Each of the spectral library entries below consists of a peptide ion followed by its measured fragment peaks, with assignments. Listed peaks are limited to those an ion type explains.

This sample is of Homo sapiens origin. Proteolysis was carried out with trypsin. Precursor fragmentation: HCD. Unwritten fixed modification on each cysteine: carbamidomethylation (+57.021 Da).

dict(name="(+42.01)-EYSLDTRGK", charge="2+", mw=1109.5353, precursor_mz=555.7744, masses=np.array([102.055,129.102,130.087,136.076,144.065,147.113,173.128,183.112,201.124,204.133,223.107,251.102,307.128,317.113,335.123,345.200,360.236,388.716,404.143,422.156,443.267,461.283,470.246,517.229,546.769,576.309,689.394,758.409,759.393,776.425,939.489]), heights=np.array([0.06,0.12,0.06,0.20,0.20,0.10,0.05,0.01,0.02,0.03,0.03,0.03,0.47,0.09,0.11,0.04,0.02,0.08,0.09,0.07,0.01,0.25,0.05,0.01,0.22,0.33,0.28,0.04,0.04,1.00,0.16]), assignment=["E immonium","y1-H2O","y1-NH3","Y immonium","a1","y1","int. SL-CO","int. SL-H2O","int. SL","y2","int. YS-CO","int. YS","a2","b2-H2O","b2","y6++","y3","y7++","b3-H2O","b3","y4-H2O","y4","y8++","b4-H2O","precursor-H2O++","y5","y6","y7-H2O","y7-NH3","y7","y8"])
How sure: very high, 99%